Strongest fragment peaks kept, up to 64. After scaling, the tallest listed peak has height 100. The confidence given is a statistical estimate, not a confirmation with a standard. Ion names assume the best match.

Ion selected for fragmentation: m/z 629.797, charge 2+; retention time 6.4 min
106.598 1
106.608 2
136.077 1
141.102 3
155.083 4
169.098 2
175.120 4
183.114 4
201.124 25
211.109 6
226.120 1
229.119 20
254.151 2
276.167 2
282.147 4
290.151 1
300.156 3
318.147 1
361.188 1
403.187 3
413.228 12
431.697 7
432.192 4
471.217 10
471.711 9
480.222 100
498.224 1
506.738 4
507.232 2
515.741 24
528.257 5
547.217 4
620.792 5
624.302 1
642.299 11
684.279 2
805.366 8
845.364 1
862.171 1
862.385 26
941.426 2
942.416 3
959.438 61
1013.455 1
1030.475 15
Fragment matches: 175.120 y(1) +R, 276.167 y(2) +T, 413.228 y(3) +H, 528.257 y(4) +D, 642.299 y(5) +N, 805.366 y(6) +Y, 403.187 y(6)++, 862.385 y(7) +G, 431.697 y(7)++, 959.438 y(8) +P, 480.222 y(8)++, 1030.475 y(9) +A, 515.741 y(9)++, 229.119 b(2) +EV, 300.156 b(3) +A, 845.364 y(7)-NH3, 941.426 y(8)-H2O, 942.416 y(8)-NH3, 471.217 y(8)-H2O++, 471.711 y(8)-NH3++, 1013.455 y(9)-NH3, 506.738 y(9)-H2O++, 507.232 y(9)-NH3++, 211.109 b(2)-H2O, 282.147 b(3)-H2O, 201.124 a(2), 620.792 prec-H2O++, 141.102 int. AP-CO, 155.083 int. PG, 169.098 int. AP, 226.120 int. APG, 318.147 int. PGY, 432.192 int. PGYN, 547.217 int. PGYND, 684.279 int. PGYNDH, 136.077 imm. Y
Potential peptides: {"EVAPGYNDHTR": "high"}
Matched intensity: 96%; Backbone bonds with an ion: 9 of 10; Measured neutral mass: 1257.579 Da

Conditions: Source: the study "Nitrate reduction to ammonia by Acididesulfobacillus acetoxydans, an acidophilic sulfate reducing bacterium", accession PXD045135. The sample was sourced from Acididesulfobacillus acetoxydans. Sample conditions: strain: DSM 29876; material: cells; medium: anoxic basal medium with glycerol and yeast extract; time: mid-exponential phase; treatment: sulfate as electron acceptor (20 mM sulfate). Enzyme used for proteolysis: trypsin. Note that the data were acquired on Orbitrap Exploris 480 with HCD fragmentation.